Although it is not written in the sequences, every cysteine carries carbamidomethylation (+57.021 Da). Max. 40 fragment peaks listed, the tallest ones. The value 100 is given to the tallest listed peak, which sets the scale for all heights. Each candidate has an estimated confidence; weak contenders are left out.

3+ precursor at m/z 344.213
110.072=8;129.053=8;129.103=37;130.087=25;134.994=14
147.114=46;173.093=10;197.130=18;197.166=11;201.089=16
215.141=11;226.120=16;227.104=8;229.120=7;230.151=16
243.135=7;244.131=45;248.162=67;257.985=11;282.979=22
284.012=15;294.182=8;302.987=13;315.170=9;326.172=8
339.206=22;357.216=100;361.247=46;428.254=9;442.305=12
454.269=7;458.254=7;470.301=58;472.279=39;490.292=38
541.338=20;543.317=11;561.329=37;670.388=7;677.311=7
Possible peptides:
  KDILAELTK - 99%
Mods: none
Molecular formula: C46H83N11O15
Matched intensity: 82%
Backbone bonds with an ion: 7 of 8
Protein: E3 ubiquitin-protein ligase RNF123 (RNF123, Q5XPI4)
Position in protein: 798-806
Organism: Homo sapiens
Measured neutral mass: 1029.617 Da
Residues the ladder does not order: K1-D2
Labelled peaks:
110.072=8 "?";129.053=8 "?";129.103=37 "y1-H2O+";130.087=25 "y1-NH3+";134.994=14 "?"
147.114=46 "y1+";173.093=10 "int AE-CO";197.130=18 "int LT-H2O";197.166=11 "?";201.089=16 "int AE"
215.141=11 "int LT";226.120=16 "b2-H2O+";227.104=8 "b2-NH3+";229.120=7 "int DI";230.151=16 "y2-H2O+"
243.135=7 "int EL";244.131=45 "b2+";248.162=67 "y2+";257.985=11 "?";282.979=22 "?"
284.012=15 "?";294.182=8 "?";302.987=13 "?";315.170=9 "?";326.172=8 "?"
339.206=22 "b3-H2O+";357.216=100 "b3+";361.247=46 "y3+";428.254=9 "?";442.305=12 "a4+"
454.269=7 "?";458.254=7 "?";470.301=58 "b4+";472.279=39 "y4-H2O+";490.292=38 "y4+"
541.338=20 "b5+";543.317=11 "y5-H2O+";561.329=37 "y5+";670.388=7 "b6+";677.311=7 "?"

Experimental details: Source species: Homo sapiens. Enzyme used for proteolysis: trypsin. Fragmentation was carried out by HCD.